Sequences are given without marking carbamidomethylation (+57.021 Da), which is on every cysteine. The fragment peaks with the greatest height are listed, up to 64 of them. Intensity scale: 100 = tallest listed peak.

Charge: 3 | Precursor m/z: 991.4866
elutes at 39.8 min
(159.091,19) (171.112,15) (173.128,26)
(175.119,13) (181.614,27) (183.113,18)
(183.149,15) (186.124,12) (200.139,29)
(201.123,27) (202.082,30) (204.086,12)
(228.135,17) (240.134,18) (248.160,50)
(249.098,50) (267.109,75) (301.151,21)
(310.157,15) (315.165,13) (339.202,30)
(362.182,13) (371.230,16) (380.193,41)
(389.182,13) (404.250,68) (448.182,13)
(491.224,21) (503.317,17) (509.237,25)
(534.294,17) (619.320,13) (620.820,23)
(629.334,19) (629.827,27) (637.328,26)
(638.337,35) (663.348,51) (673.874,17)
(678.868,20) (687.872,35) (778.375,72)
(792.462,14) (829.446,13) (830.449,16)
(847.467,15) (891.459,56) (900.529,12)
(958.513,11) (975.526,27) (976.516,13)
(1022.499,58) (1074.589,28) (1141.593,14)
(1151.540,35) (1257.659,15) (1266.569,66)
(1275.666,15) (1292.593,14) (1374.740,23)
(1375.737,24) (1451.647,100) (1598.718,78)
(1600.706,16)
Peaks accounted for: y2 (248.160), y4 (404.250), y5 (503.317), y6 (663.348), y7 (778.375), y8 (891.459), y9 (1022.499), y10 (1151.540), y11 (1266.569), y13 (1451.647), y14 (1598.718), b2 (267.109), b3 (380.193), b4 (509.237), b5 (637.328), b7 (847.467), b8 (975.526), b9 (1074.589), b11 (1275.666), b11^2+ (638.337), b12 (1374.740), b12^2+ (687.872), b2-H2O (249.098), b3-H2O (362.182), b4-H2O (491.224), b5-H2O (619.320), b11-H2O (1257.659), b11-H2O^2+ (629.334), b11-NH3^2+ (629.827), b12-H2O^2+ (678.868), int(VT-CO) (173.128), int(VT-H2O) (183.113), int(QV-CO) (200.139), int(VT) (201.123), int(SN) (202.082), int(QV) (228.135), int(VSN) (301.151), int(QVS) (315.165), int(PIQ) (339.202), int(LEK) (371.230), int(FGQD) (448.182), b12 13C (1375.737)
Possible sequences:
1. EHLEKPIQVSNVFGQDEMIDCVGVTK (99%)
Cleavages seen: 19 of 25
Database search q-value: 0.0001
Observed mass: 2971.438 Da
Order taken from the database: E1-H2, P6-I7, S10-N11, G14-Q15, G23-V24, T25-K26

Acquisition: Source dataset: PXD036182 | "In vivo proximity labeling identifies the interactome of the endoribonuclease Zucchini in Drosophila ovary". The sample was prepared from Drosophila melanogaster. Conditions of this sample: material: ovary; genotype: transgenic Zucchini-TurboID; treatment: bait: Zucchini-TurboID; extract: streptavidin-enriched biotinylated peptides. Protein digestion was performed with trypsin. The spectra come from Orbitrap Eclipse, and fragmentation was by HCD.